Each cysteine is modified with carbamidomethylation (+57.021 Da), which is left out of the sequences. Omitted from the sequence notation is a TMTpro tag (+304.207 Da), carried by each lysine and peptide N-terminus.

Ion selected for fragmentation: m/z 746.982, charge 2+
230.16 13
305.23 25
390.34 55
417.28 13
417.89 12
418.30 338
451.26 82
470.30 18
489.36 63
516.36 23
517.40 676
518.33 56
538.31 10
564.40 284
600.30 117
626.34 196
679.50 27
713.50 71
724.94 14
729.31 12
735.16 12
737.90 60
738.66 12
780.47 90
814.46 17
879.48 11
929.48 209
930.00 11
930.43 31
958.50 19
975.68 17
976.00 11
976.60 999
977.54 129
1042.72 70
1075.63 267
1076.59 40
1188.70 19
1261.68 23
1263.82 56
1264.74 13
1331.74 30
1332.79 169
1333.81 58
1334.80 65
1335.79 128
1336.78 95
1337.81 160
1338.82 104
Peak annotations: 390.34 -> a1, 418.30 -> b1, 451.26 -> y1, 489.36 -> a2, 517.40 -> b2, 518.33 -> b2+i, 564.40 -> y2, 679.50 -> y3, 713.50 -> b4, 737.90 -> precursor-H2O^2, 780.47 -> y4, 929.48 -> b6, 976.60 -> y6, 977.54 -> y6+i, 1042.72 -> b7, 1075.63 -> y7, 1076.59 -> y7+i
Rank 1: LVPVTDLK - almost certain
Formula: C57[13C]14H123N11[15N]4O18 | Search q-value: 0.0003

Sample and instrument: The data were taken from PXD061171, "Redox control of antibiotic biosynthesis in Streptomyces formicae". The sample originates from Streptomyces formicae. The sample: material: whole-cell biomass; medium: SFM agar; time: 5 days growth. Proteolysis was carried out with trypsin. Recorded with CID fragmentation (instrument: Orbitrap Eclipse). MS2 resolution: low (0.5 m/z tolerance).